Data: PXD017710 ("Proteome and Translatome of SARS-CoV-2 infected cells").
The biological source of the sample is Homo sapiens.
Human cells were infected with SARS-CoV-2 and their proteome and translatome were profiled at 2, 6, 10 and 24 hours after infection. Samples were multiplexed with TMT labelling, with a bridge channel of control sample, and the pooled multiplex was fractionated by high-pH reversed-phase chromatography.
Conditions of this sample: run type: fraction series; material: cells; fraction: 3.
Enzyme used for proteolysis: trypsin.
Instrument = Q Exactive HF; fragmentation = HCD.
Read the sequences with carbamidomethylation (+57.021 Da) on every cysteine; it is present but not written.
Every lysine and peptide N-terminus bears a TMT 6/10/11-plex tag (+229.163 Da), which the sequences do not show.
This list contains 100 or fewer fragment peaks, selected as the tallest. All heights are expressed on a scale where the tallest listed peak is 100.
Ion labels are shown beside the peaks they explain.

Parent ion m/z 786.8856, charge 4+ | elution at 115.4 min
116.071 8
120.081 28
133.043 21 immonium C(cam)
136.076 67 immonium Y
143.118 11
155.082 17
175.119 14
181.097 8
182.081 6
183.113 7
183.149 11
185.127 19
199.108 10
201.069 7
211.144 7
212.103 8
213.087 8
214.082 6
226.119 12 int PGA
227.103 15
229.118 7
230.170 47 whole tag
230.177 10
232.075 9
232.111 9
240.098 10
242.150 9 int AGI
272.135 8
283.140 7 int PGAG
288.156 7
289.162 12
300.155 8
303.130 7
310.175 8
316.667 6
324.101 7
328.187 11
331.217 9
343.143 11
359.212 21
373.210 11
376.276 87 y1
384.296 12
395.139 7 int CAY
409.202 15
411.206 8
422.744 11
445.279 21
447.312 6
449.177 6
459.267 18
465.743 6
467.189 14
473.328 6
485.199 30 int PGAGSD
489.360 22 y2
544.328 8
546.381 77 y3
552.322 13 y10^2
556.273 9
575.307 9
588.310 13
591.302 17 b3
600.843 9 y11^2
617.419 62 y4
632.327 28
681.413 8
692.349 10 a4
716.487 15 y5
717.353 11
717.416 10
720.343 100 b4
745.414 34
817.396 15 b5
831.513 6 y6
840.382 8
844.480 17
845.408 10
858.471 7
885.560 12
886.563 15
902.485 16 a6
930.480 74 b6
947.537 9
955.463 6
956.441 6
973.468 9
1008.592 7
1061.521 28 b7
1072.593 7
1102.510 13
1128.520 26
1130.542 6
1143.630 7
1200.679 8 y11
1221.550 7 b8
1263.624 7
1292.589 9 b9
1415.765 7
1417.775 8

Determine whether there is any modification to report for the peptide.
No.

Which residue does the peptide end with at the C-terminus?
That is lysine (K).

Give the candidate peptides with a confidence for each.
MTEEPLMCAYCVTEPGAGSDVAGIK, 99%
Apparently also in the isolation window: TPM(ox)GIVLDALEQQEEGINR/3 at m/z 786.75, with y1 175.119, y2 289.162, y4 459.267, b3 575.307, y5 588.310, b4 632.327, y6 717.353, b5 745.414, b6 844.480, y7 845.408, y8 973.468, b8 1072.593, y9 1102.510, b9 1143.630